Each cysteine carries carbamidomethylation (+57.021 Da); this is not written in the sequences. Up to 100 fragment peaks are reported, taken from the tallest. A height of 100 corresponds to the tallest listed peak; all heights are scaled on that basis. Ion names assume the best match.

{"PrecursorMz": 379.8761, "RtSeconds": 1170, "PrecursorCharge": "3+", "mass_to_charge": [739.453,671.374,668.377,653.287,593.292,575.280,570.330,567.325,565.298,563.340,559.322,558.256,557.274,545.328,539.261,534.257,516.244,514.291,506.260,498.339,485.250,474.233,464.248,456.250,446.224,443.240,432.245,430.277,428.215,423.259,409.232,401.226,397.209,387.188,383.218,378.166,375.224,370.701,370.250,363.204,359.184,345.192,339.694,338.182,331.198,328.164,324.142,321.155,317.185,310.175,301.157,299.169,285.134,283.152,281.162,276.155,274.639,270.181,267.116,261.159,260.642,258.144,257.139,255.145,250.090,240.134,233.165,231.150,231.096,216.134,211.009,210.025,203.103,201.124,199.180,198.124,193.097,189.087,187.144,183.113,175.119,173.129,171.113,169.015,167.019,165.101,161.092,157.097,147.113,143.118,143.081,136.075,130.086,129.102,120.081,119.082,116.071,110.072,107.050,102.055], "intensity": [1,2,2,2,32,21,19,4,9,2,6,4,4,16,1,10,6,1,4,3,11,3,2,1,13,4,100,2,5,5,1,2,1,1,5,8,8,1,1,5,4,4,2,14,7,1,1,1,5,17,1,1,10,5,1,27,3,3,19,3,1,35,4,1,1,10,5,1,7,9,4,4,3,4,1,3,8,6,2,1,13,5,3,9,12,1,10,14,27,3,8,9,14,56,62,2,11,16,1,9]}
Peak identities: 147.113 (y1 +K); 276.155 (y2 +E); 375.224 (y3 +V); 432.245 (y4 +G); 545.328 (y5 +L); 216.134 (b2 +SK); 317.185 (b3 +T); 446.224 (b4 +E); 593.292 (b5 +F); 129.102 (y1-H2O); 130.086 (y1-NH3); 258.144 (y2-H2O); 198.124 (b2-H2O); 299.169 (b3-H2O); 428.215 (b4-H2O); 575.280 (b5-H2O); 565.298 (a5); 143.118 (LG-CO internal); 157.097 (GV internal); 171.113 (LG internal); 203.103 (TE-CO internal); 231.096 (TE internal); 233.165 (FL-CO internal); 261.159 (FL internal); 270.181 (LGV internal); 378.166 (TEF internal); 506.260 (KTEF internal); 102.055 (immonium E); 120.081 (immonium F)
ID: SKTEFLGVEK
Confidence: 99%
Modified residues: none
Formula: C51H84N12O17
Monoisotopic mass: 1136.6077 Da
Precursor error: -1.1 ppm
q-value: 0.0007
Order not fixed by the main ion series: S1-K2

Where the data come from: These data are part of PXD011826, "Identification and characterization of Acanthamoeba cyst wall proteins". The sample was prepared from Acanthamoeba castellanii str. Neff. Proteolysis was carried out with trypsin.